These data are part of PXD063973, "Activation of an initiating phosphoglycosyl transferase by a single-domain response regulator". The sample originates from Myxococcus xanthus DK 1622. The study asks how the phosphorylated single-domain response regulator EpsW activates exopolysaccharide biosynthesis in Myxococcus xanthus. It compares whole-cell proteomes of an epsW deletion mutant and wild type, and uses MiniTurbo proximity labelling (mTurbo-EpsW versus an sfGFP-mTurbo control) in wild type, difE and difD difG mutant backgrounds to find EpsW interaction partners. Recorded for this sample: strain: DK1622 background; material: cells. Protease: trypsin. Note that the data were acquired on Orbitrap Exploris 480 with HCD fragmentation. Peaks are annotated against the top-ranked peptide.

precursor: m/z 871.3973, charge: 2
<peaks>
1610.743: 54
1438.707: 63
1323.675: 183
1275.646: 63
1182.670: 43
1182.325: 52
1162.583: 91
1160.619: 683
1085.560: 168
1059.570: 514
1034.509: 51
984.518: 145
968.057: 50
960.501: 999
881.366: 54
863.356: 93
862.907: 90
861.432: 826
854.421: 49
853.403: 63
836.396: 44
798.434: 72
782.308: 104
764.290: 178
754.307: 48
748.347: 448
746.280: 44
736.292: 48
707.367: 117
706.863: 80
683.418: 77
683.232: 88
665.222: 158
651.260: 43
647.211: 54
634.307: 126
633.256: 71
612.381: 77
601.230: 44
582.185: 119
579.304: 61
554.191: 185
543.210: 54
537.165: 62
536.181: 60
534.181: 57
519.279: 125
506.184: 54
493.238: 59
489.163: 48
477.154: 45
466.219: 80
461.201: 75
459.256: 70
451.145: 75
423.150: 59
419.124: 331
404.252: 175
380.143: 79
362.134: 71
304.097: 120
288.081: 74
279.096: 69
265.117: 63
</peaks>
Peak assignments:
* 404.25 = y(4)
* 519.28 = y(5)
* 634.31 = y(6)
* 748.35 = y(7)
* 861.43 = y(8)
* 960.50 = y(9)
* 1059.57 = y(10)
* 1160.62 = y(11)
* 1323.68 = y(12)
* 1438.71 = y(13)
* 1610.74 = y(15)
* 304.10 = b(3)
* 419.12 = b(4)
* 582.19 = b(5)
* 683.23 = b(6)
* 782.31 = b(7)
* 881.37 = b(8)
* 665.22 = b(6)-H2O
* 764.29 = b(7)-H2O
* 863.36 = b(8)-H2O
* 554.19 = a(5)
* 754.31 = a(7)
* 265.12 = int. YT
* 279.10 = int. DY
* 288.08 = int. GDD
* 362.13 = int. DYT-H2O
* 380.14 = int. DYT
* 451.15 = int. GDDY
Top candidate: MGDDYTVVLNDDGLSK, very high, 99%
PTMs: none | Chemical formula: C73H116N18O29S | Precursor error: -4.4 ppm | Explained intensity: 72% | Bonds covered: 11 of 15 | Source protein: RNA polymerase sigma-54 factor (rpoN, Q1DDF1) | Location: 307-322 | Measured neutral mass: 1740.780 Da | Stretches of unproven order: G2-D3, G13-K16